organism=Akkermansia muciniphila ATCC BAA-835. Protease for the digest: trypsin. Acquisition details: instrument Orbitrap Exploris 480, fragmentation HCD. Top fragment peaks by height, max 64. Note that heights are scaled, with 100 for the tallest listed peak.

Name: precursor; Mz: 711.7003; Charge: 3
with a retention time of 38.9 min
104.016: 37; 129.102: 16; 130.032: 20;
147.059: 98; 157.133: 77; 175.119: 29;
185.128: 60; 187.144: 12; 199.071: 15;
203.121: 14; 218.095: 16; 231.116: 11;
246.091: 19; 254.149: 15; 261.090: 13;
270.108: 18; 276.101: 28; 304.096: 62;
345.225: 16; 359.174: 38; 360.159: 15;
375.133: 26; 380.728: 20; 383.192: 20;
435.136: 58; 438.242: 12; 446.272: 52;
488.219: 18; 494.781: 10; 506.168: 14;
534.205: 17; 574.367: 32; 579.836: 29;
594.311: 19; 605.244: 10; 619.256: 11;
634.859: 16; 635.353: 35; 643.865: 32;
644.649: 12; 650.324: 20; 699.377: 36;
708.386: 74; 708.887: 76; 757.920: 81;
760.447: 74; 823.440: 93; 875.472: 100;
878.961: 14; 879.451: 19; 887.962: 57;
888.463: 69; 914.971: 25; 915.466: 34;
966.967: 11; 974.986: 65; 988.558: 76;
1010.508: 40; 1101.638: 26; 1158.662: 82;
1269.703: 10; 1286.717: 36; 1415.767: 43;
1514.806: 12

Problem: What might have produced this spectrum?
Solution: IAC(+71.04)EMVEQGLIDWKTAVR
Probability correct: 0.90

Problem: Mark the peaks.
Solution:
| m/z | ion |
|---|---|
| 875.472 | y7+ |
| 823.440 | y14++ |
| 1158.662 | y10+ |
| 757.920 | y13++ |
| 157.133 | a2+ |
| 988.558 | y8+ |
| 708.887 | y12++ 13C |
| 760.447 | y6+ |
| 708.386 | y12++ |
| 888.463 | y15++ 13C |
| 974.986 | y16++ |
| 304.096 | internal C(+71.04)E |
| 185.128 | b2+ |
| 435.136 | internal C(+71.04)EM |
| 887.962 | y15++ |
| 446.272 | y4+ |
| 1415.767 | y12+ |
| 1010.508 | y17++ |
| 359.174 | b3+ |
| 699.377 | y12-H2O++ |
| 1286.717 | y11+ |
| 635.353 | y11-NH3++ |
| 643.865 | y11++ |
| 574.367 | y5+ |
| 579.836 | y10++ |
| 175.119 | y1+ |
| 276.101 | internal C(+71.04)E-CO |
| 375.133 | internal AC(+71.04)E |
| 1101.638 | y9+ |
| 650.324 | y16+++ |
| 380.728 | y6++ |
| 246.091 | internal AC(+71.04) |
| 879.451 | y15-NH3++ |
| 488.219 | b4+ |
| 534.205 | internal C(+71.04)EMV |
| 634.859 | y11-H2O++ |
| 218.095 | internal AC(+71.04)-CO |
| 345.225 | y3+ |
| 360.159 | internal EMV |
| 203.121 | internal MV-CO |
| 878.961 | y15-H2O++ |
| 261.090 | internal EM |
| 438.242 | y7++ |
| 231.116 | internal MV |
| 619.256 | b5+ |
| 494.781 | y8++ |
| 1269.703 | y11-NH3+ |